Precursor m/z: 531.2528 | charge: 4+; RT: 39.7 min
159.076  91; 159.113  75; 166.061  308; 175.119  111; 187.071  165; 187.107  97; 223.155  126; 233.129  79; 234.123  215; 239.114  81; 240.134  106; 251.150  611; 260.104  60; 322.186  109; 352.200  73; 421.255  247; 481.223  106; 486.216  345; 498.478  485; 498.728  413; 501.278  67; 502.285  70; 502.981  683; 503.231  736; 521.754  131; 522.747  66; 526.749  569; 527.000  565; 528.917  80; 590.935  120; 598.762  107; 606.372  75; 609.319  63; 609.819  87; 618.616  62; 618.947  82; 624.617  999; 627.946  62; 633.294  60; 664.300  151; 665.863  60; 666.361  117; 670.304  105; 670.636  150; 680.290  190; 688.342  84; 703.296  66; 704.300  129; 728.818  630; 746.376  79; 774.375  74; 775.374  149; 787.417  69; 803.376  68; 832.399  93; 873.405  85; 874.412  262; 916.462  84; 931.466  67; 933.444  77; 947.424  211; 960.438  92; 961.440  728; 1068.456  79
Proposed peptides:
1. IHTGEKPYEC[Carbamidomethyl]PVC[Carbamidomethyl]WKAF [60%]
Peaks accounted for: 624.617 -> y15+++, 503.231 -> y16++++ 13C, 502.981 -> y16++++, 728.818 -> y11++, 251.150 -> b2+, 526.749 -> parent-H2O++++, 527.000 -> parent-NH3++++, 680.290 -> y10++, 670.636 -> y16+++ 13C, 223.155 -> a2+, 590.935 -> y14+++, 666.361 -> b6+, 598.762 -> y9++, 670.304 -> y16+++, 528.917 -> y12+++, 746.376 -> b7-NH3+, 352.200 -> b3+

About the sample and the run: Sample from Homo sapiens. Recorded for this sample: strain: HEK293T; material: cells; genotype: FLAG-KAP1 overexpression. The protease here was trypsin. Instrument: Q Exactive (fragmentation by HCD).